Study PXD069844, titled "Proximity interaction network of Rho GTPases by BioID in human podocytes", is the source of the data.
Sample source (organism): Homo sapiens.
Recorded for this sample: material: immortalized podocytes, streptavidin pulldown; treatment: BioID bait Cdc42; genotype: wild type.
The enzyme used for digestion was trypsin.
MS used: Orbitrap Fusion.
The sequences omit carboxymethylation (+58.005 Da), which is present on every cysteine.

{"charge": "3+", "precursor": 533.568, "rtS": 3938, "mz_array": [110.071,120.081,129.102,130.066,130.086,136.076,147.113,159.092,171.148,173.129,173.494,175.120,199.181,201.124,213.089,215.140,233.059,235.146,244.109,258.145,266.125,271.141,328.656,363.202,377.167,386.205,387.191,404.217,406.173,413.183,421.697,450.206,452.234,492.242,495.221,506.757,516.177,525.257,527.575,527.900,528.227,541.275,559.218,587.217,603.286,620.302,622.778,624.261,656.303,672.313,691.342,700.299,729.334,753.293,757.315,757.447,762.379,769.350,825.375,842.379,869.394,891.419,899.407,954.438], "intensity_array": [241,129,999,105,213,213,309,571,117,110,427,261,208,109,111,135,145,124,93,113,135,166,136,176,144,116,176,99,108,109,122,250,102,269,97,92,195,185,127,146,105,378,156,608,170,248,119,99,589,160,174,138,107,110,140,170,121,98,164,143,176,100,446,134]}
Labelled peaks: 147.113: y1 +K; 404.217: y3 +QE; 541.275: y4 +H; 271.141: y4²⁺; 656.303: y5 +D; 328.656: y5²⁺; 842.379: y6 +W; 421.697: y6²⁺; 899.407: y7 +G; 450.206: y7²⁺; 622.778: y10²⁺ +CAL; 516.177: b4; 587.217: b5 +A; 700.299: b6 +L; 757.315: b7 +G; 129.102: y1-H2O; 130.086: y1-NH3; 258.145: y2-H2O; 130.066: y2-NH3²⁺; 386.205: y3-H2O; 387.191: y3-NH3; 413.183: y6-NH3²⁺; 559.218: a5; 527.575: prec-H2O³⁺; 527.900: prec-NH3³⁺; 233.059: internal CA; 244.109: internal GW; 266.125: internal HQ; 110.071: immonium H; 159.092: immonium W
Interpretation: [Gln->pyro-Glu]-QDKCALGWDHQEK
Confidence: 99%
PTMs: cyclisation to pyroglutamate on the N-terminus; Share of listed intensity explained: 58%; From protein: Src substrate cortactin (CTTN, Q14247); Protein positions: 243-255; Taxon: Homo sapiens; Precursor neutral mass: 1597.682 Da